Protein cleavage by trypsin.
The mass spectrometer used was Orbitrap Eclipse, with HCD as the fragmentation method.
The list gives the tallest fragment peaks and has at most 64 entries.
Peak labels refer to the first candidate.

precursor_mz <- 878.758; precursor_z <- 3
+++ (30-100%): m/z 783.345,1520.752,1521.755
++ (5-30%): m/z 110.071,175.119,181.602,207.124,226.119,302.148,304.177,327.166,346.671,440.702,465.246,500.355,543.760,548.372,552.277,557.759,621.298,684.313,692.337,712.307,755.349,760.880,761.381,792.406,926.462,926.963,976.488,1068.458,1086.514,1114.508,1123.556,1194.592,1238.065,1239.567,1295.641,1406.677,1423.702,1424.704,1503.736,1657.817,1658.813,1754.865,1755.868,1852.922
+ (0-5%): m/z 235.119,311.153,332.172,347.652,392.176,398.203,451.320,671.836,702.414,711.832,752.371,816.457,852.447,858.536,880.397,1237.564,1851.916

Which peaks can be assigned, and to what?
imm. H = 110.071, y1 = 175.119, int(PH-CO) = 207.124, int(PQ) = 226.119, int(PH) = 235.119, int(PQT) = 327.166, int(PPH) = 332.172, int(PQTA) = 398.203, b1 = 465.246, y4 = 500.355, b2 = 552.277, b7++ = 557.759, a3 = 684.313, y6 = 702.414, b10-H2O++ = 711.832, b3 = 712.307, y13-NH3++ = 752.371, a4 = 755.349, y13++ = 760.880, y13++ isotope = 761.381, b4 = 783.345, y7 = 816.457, b5 = 880.397, y16++ = 926.462, y8 = 976.488, a7 = 1086.514, b7 = 1114.508, y9 = 1123.556, y10 = 1194.592, y11 = 1295.641, y12-NH3 = 1406.677, y12 = 1423.702, y12 isotope = 1424.704, y13-NH3 = 1503.736, y13 = 1520.752, y13 isotope = 1521.755, y14 = 1657.817, y14 isotope = 1658.813, y15 = 1754.865, y15 isotope = 1755.868, y16 = 1851.916

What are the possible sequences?
[TMTpro]-C[Carbamidomethyl]SC[Carbamidomethyl]APPHPQTAFC[Carbamidomethyl]NSDLVIR, 99%